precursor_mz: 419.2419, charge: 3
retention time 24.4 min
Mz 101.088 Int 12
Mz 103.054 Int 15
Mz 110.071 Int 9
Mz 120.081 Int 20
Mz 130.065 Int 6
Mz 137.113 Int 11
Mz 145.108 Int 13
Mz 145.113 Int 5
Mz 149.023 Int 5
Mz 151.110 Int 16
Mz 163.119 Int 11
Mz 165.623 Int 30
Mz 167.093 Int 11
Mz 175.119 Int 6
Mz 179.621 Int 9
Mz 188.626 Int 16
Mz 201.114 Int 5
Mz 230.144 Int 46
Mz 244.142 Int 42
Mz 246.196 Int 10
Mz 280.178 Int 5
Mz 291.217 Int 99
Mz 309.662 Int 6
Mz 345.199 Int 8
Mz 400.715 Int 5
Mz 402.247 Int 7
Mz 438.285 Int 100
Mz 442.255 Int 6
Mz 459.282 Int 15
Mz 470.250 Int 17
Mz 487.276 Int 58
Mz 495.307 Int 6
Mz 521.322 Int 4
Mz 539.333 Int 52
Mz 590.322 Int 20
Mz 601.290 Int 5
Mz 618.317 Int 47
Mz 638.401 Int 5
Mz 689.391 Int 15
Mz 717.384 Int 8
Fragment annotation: [(438.285, "y2"), (291.217, "y1"), (487.276, "b3"), (539.333, "y3"), (618.317, "b4"), (244.142, "b3++"), (590.322, "a4"), (120.081, "imm F"), (470.250, "b3-NH3"), (151.110, "b1++"), (459.282, "a3"), (689.391, "a5"), (179.621, "b2++"), (717.384, "b5"), (309.662, "b4++"), (601.290, "b4-NH3"), (400.715, "b6-H2O++"), (638.401, "y4"), (521.322, "y3-H2O")]
Interpretation: [iTRAQ4plex]-RGEMVTFK[iTRAQ4plex]
ID confidence: 99%
Theoretical neutral mass: 1254.6998 Da
Precursor mass error: +3.2 ppm
Bond coverage: 7 of 7
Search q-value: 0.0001
Taxon: Homo sapiens
Precursor neutral mass: 1254.704 Da

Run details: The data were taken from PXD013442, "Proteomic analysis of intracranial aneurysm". Source organism: Homo sapiens. Recorded for this sample: material: brain vessel tissue; groups in itraq mix: control and three intracranial aneurysm subgroups (pooled). Proteolysis was carried out with trypsin. Instrument used: LTQ Orbitrap. Fragmentation used: HCD.